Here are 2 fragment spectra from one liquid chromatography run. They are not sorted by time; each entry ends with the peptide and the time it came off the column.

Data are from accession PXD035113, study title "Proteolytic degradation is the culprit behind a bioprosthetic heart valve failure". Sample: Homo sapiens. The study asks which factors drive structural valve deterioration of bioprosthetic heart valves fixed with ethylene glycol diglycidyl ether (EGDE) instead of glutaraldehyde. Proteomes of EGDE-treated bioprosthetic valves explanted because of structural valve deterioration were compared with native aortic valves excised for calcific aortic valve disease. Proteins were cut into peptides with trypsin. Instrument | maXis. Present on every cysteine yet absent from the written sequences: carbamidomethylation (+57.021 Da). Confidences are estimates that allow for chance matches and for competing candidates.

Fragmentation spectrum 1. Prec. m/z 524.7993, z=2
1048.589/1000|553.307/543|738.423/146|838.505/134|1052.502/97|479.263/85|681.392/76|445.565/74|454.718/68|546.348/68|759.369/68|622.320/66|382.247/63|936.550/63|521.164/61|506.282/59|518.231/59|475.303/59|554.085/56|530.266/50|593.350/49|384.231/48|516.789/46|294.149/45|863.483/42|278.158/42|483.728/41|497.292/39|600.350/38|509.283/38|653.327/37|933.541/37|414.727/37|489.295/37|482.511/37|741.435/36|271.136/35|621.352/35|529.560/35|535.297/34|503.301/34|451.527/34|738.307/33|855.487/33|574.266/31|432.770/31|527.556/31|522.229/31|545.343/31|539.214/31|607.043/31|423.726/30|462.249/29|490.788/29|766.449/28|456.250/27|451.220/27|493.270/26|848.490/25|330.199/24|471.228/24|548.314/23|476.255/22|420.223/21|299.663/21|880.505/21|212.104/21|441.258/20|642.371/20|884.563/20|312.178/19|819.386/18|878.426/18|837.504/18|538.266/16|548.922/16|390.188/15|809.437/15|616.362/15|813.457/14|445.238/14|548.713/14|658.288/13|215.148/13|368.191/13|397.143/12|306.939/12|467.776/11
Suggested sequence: NPVGKPPSPR
Conf.: 99%
Other candidates: none close
Annotation:
| m/z | ion |
|---|---|
| 1048.589 | precursor |
| 553.307 | y5 |
| 738.423 | y7 |
| 479.263 | b5-NH3 |
| 681.392 | y6 |
| 593.350 | b6 |
| 294.149 | b3-NH3 |
| 535.297 | y5-H2O |
| 456.250 | y4 |
| 212.104 | b2 |
| 837.504 | y8 |
| 368.191 | b4 |
| 467.776 | y9²⁺ |
Retention time: 7.9 min

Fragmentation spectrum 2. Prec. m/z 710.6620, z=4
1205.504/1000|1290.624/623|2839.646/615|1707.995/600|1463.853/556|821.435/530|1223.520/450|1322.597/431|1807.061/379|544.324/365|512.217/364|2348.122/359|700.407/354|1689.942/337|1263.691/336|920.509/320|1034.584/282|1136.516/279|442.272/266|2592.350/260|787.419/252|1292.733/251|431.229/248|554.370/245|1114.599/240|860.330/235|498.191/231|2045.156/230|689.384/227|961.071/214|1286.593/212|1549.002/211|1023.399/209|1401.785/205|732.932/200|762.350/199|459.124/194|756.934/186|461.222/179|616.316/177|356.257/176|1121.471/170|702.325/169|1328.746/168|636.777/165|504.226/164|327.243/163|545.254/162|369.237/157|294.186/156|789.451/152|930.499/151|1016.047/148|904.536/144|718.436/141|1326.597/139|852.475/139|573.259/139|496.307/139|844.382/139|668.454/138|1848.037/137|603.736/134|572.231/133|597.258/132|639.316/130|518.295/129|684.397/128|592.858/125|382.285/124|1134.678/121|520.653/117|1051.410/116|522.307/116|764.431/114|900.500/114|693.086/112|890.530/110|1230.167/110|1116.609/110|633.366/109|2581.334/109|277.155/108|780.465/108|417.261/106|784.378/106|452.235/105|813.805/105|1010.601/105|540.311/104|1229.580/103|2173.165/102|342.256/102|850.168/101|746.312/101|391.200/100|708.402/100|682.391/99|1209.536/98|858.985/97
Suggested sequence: GKVVGLIQDLKPNTIMVLVNYIHFK
Conf.: 99%
Other candidates: none close
Annotation:
| m/z | ion |
|---|---|
| 2839.646 | precursor |
| 1707.995 | b16 |
| 1463.853 | b14 |
| 821.435 | y6 |
| 1807.061 | b17 |
| 544.324 | y4 |
| 1689.942 | b16-H2O |
| 1263.691 | y10 |
| 920.509 | y7 |
| 787.419 | y13-H2O²⁺ |
| 554.370 | b6 |
| 2045.156 | y17 |
| 327.243 | int. KVV |
| 294.186 | y2 |
| 852.475 | y22³⁺ |
| 1134.678 | b11-NH3 |
| 900.500 | y15-NH3²⁺ |
| 277.155 | y2-NH3 |
| 780.465 | b15-NH3²⁺ |
| 452.235 | y7-NH3²⁺ |
| 2173.165 | y18 |
| 391.200 | int. NYI |
| 682.391 | y17³⁺ |
Retention time: 44.9 min